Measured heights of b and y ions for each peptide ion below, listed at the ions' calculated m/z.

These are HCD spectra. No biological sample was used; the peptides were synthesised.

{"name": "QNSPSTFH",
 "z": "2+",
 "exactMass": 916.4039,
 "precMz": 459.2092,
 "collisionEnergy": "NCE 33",
 "mz": [156.077, 243.109, 294.642, 303.145, 404.193, 491.225, 588.278, 675.310, 789.353],
 "ab": [100, 11, 35, 34, 16, 45, 38, 17, 7],
 "annotation": ["y1+", "b2+", "y5++", "y2+", "y3+", "y4+", "y5+", "y6+", "y7+"]}

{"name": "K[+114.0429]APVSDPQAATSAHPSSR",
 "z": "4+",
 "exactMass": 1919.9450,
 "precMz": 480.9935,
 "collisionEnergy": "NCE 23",
 "mz": [314.182, 356.685, 371.186, 403.871, 405.211, 411.235, 421.709, 442.213, 446.236, 457.228, 469.241, 492.746, 504.759, 510.303, 536.597, 540.278, 556.776, 583.295, 597.336, 605.302, 654.332, 662.816, 706.332, 712.362, 741.364, 809.415],
 "ab": [11, 2, 2, 100, 4, 2, 11, 4, 9, 29, 8, 58, 5, 9, 8, 1, 11, 3, 5, 20, 1, 1, 3, 41, 1, 2],
 "annotation": ["b2+", "b6++", "y7++", "y12+++", "b7++", "b3+", "y8++", "y13+++", "y4+", "y9++", "b8++", "y10++", "b9++", "b4+", "y16+++", "b10++", "y11++", "y5+", "b5+", "y12++", "y6+", "y13++", "y14++", "b6+", "y7+", "b7+"]}

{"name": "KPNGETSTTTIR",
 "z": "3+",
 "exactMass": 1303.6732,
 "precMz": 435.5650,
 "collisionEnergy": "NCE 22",
 "mz": [175.119, 195.129, 226.155, 245.653, 263.635, 288.203, 296.177, 314.158, 340.198, 357.674, 389.251, 397.219, 408.198, 490.298, 509.246, 526.262, 591.346, 627.310, 678.378, 714.342, 815.389, 916.437],
 "ab": [5, 3, 4, 10, 2, 14, 13, 5, 2, 2, 62, 4, 1, 100, 3, 36, 55, 39, 14, 32, 14, 2],
 "annotation": ["y1+", "y3++", "b2+", "y4++", "b5++", "y2+", "y5++", "b6++", "b3+", "b7++", "y3+", "b4+", "b8++", "y4+", "b10++", "b5+", "y5+", "b6+", "y6+", "b7+", "b8+", "b9+"]}

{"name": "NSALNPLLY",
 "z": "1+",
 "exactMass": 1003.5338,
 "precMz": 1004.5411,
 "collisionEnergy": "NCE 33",
 "mz": [182.081, 202.082, 273.119, 295.165, 386.203, 408.249, 500.246, 505.302, 597.299, 619.345, 710.383, 823.467],
 "ab": [3, 62, 88, 43, 47, 5, 29, 100, 17, 7, 22, 12],
 "annotation": ["y1+", "b2+", "b3+", "y2+", "b4+", "y3+", "b5+", "y4+", "b6+", "y5+", "b7+", "b8+"]}

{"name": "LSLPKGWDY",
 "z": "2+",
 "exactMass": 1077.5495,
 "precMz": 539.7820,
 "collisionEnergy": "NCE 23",
 "mz": [182.081, 201.123, 297.108, 314.207, 383.182, 439.724, 449.245, 668.304, 765.357, 782.456, 878.441, 897.483, 965.473],
 "ab": [20, 23, 9, 5, 3, 28, 5, 2, 100, 8, 31, 23, 22],
 "annotation": ["y1+", "b2+", "y2+", "b3+", "y6++", "y7++", "b8++", "y5+", "y6+", "b7+", "y7+", "b8+", "y8+"]}

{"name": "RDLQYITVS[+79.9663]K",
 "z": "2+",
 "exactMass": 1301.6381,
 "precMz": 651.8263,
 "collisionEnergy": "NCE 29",
 "mz": [147.113, 272.135, 314.111, 338.674, 385.219, 395.216, 445.740, 513.278, 514.227, 676.341, 789.425, 890.473, 989.541],
 "ab": [15, 10, 19, 5, 4, 7, 17, 30, 6, 40, 100, 77, 38],
 "annotation": ["y1+", "b2+", "y2+", "b5++", "b3+", "b6++", "b7++", "b4+", "y4+", "b5+", "b6+", "b7+", "b8+"]}

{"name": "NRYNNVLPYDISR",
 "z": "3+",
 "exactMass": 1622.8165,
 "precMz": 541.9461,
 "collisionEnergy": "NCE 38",
 "mz": [175.119, 262.151, 271.151, 331.654, 375.235, 375.693, 381.188, 434.215, 490.262, 548.258, 653.325, 662.300, 750.378, 761.369, 863.462, 874.453],
 "ab": [24, 4, 5, 11, 30, 7, 1, 4, 14, 20, 17, 86, 100, 34, 10, 13],
 "annotation": ["y1+", "y2+", "b2+", "b5++", "y3+", "y6++", "b6++", "b3+", "y4+", "b4+", "y5+", "b5+", "y6+", "b6+", "y7+", "b7+"]}

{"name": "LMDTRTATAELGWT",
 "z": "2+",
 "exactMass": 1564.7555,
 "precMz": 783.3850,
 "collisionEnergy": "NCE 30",
 "mz": [120.066, 245.132, 306.145, 360.159, 363.166, 476.250, 481.242, 545.763, 602.306, 617.308, 630.816, 718.355, 723.856, 789.392, 890.440, 961.477, 1090.520, 1203.604, 1206.611, 1260.625, 1321.638, 1446.705],
 "ab": [3, 4, 25, 2, 3, 3, 3, 11, 5, 6, 2, 3, 10, 7, 9, 15, 57, 32, 2, 100, 4, 1],
 "annotation": ["y1+", "b2+", "y2+", "b3+", "y3+", "y4+", "b9++", "b10++", "b11++", "b5+", "b12++", "b6+", "b13++", "b7+", "b8+", "b9+", "b10+", "b11+", "y11+", "b12+", "y12+", "b13+"]}

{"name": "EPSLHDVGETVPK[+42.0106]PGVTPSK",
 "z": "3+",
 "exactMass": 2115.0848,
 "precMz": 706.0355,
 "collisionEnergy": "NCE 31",
 "mz": [147.113, 234.145, 331.198, 343.198, 428.250, 432.245, 476.777, 526.311, 533.246, 564.278, 588.335, 679.305, 685.388, 778.373, 835.394, 855.493, 952.546, 964.437, 1065.485, 1164.553],
 "ab": [5, 1, 16, 4, 2, 8, 61, 3, 2, 2, 2, 2, 100, 7, 5, 6, 89, 7, 17, 12],
 "annotation": ["y1+", "y2+", "y3+", "y7++", "y8++", "y4+", "y9++", "y10++", "b10++", "b5+", "y6+", "b6+", "y7+", "b7+", "b8+", "y8+", "y9+", "b9+", "b10+", "b11+"]}

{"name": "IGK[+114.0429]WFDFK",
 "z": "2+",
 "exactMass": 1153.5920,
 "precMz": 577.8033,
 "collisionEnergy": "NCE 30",
 "mz": [147.113, 171.113, 294.181, 300.169, 409.208, 413.251, 492.751, 521.261, 556.277, 599.330, 742.356, 746.398, 861.425, 984.494, 1008.494, 1041.515],
 "ab": [27, 13, 100, 6, 25, 49, 31, 30, 29, 15, 74, 9, 26, 36, 6, 100],
 "annotation": ["y1+", "b2+", "y2+", "b4++", "y3+", "b3+", "y6++", "y7++", "y4+", "b4+", "y5+", "b5+", "b6+", "y6+", "b7+", "y7+"]}